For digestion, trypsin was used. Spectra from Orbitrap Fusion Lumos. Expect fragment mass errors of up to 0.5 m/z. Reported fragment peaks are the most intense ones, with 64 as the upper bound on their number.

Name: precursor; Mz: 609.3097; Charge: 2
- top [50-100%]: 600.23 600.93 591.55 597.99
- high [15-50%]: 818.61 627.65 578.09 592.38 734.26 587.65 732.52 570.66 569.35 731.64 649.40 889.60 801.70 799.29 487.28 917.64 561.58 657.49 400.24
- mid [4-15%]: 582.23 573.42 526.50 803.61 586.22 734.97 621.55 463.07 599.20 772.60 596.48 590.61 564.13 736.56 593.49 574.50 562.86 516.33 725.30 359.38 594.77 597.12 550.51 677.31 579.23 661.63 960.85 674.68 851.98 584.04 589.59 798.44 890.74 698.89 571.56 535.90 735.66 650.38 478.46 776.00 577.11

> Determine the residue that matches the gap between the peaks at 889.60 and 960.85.
The residue matching the gap of 71.25 is alanine (A), residue mass 71.04.

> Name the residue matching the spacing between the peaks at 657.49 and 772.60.
That is a gap of 115.11, so it matches aspartate (D) (residue mass 115.03).

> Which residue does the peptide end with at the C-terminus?
R, arginine.

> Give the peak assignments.
- b5, 400.24
- b6, 487.28
- y5, 561.58
- parent-H2O++, 600.23
- b8, 657.49
- y6, 674.68
- y7, 731.64
- b9, 772.60
- y8, 818.61
- y9, 889.60
- y9 13C, 890.74
- y10, 960.85

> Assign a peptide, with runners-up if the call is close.
DAAAASGIDVTAR (confidence 99%)